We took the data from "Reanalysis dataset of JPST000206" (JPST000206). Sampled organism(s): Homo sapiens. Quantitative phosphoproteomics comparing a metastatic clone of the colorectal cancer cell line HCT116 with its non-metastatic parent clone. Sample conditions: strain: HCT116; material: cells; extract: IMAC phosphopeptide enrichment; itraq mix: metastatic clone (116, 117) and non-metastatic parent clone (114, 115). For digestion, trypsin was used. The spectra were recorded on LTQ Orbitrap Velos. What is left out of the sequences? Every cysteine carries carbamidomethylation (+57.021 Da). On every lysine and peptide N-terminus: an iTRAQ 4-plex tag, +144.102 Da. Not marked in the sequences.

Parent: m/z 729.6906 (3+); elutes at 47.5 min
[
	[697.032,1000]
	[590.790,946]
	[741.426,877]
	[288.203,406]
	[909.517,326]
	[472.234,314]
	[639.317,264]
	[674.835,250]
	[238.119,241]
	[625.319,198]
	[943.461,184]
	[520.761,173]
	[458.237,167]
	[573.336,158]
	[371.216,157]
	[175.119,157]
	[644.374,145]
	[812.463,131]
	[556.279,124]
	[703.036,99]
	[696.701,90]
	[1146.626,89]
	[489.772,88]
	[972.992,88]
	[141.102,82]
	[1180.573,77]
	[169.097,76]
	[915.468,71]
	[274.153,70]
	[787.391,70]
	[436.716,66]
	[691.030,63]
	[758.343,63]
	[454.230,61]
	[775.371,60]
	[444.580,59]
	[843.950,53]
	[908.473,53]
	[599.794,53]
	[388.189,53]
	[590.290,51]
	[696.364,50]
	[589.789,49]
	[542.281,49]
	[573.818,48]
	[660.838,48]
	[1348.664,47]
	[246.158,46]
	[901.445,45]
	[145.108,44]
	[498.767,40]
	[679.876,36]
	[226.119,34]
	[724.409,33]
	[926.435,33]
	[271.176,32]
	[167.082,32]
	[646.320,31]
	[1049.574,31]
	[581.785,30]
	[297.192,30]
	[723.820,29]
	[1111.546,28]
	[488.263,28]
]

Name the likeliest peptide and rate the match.
EESREPAPAS[+79.9663]PAPAGVEIR
Estimated confidence: 99%

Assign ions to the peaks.
PA-CO internal (141.102), tag ion (145.108), PA internal (169.097), y_1 (175.119), PAG internal (226.119), a_1 (246.158), y_2-NH3 (271.176), b_1 (274.153), y_2 (288.203), y_7 2+ (371.216), b_5 2+ (388.189), b_6 2+ (436.716), PAGVE internal (454.230), b_7 2+ (472.234), y_10-H3PO4 2+ (489.772), b_8 2+ (520.761), b_9 2+ (556.279), y_5 (573.336), y_12-H3PO4 2+ (573.818), b_10-H3PO4 2+ (590.790), b_11-H3PO4 2+ (639.317), y_6 (644.374), b_12-H3PO4 2+ (674.835), parent-H3PO4 3+ (697.032), b_12 2+ (723.820), y_7 (741.426), b_5-NH3 (758.343), b_5 (775.371), b_15-H3PO4 2+ (787.391), y_8 (812.463), y_17-H3PO4 2+ (843.950), b_17-H3PO4 2+ (901.445), y_18-H3PO4 2+ (908.473), y_9 (909.517), a_7 (915.468), b_7-NH3 (926.435), b_7 (943.461), y_11-H3PO4 (1049.574), b_9 (1111.546), y_12-H3PO4 (1146.626), b_10-H3PO4 (1180.573), b_12-H3PO4 (1348.664)

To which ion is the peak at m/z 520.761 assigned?
The signal at m/z 520.761 corresponds to b_8 2+, namely the first 8 residues (EESREPAP), charge 2+.

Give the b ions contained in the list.
b1, b5, b6, b7, b8, b9 and b12.

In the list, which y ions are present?
y1, y2, y5, y6, y7, y8 and y9.